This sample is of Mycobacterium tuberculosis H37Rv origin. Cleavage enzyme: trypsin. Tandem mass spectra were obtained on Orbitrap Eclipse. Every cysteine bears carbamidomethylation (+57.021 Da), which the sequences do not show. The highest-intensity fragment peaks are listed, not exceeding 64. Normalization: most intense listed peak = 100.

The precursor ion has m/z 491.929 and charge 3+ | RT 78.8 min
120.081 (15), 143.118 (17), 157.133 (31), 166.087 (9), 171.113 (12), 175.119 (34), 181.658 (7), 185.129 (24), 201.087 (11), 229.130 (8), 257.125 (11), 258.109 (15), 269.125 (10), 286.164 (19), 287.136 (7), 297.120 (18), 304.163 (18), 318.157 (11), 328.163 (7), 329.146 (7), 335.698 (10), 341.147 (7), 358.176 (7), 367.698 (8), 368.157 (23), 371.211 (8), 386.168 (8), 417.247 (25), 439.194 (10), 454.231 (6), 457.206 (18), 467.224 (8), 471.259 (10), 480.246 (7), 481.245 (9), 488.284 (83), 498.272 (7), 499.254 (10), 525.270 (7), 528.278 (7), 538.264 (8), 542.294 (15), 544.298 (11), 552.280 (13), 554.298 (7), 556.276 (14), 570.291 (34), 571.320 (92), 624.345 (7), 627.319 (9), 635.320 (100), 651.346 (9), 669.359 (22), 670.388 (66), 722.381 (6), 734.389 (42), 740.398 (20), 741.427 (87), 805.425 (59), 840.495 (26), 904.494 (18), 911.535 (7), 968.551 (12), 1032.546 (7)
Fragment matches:
175.119 → y1 +R
304.163 → y2 +E
417.247 → y3 +L
488.284 → y4 +A
635.320 → y5 +M(+15.99)
734.389 → y6 +V
367.698 → y6²⁺
805.425 → y7 +A
904.494 → y8 +V
1032.546 → y10 +GA
185.129 → b2 +IA
499.254 → b6
570.291 → b7 +A
669.359 → b8 +V
740.398 → b9 +A
287.136 → y2-NH3
471.259 → y4-NH3
571.320 → y5-CH4SO
670.388 → y6-CH4SO
335.698 → y6-CH4SO²⁺
741.427 → y7-CH4SO
840.495 → y8-CH4SO
911.535 → y9-CH4SO
968.551 → y10-CH4SO
481.245 → b6-H2O
552.280 → b7-H2O
651.346 → b8-H2O
722.381 → b9-H2O
157.133 → a2
542.294 → a7
143.118 → int(AV-CO)
171.113 → int(AV)
201.087 → int(AE)
257.125 → int(GAGA)
258.109 → int(AEG)
329.146 → int(AEGA)
Best hit: IAEGAGAVAVM(+15.99)ALER
How sure: 99%
Other contenders: -
Chemical formula: C62H108N18O21S | Intensity explained: 78% | Bond coverage: 11 of 14 | Residues the ladder does not order: I1-A2, E3-A5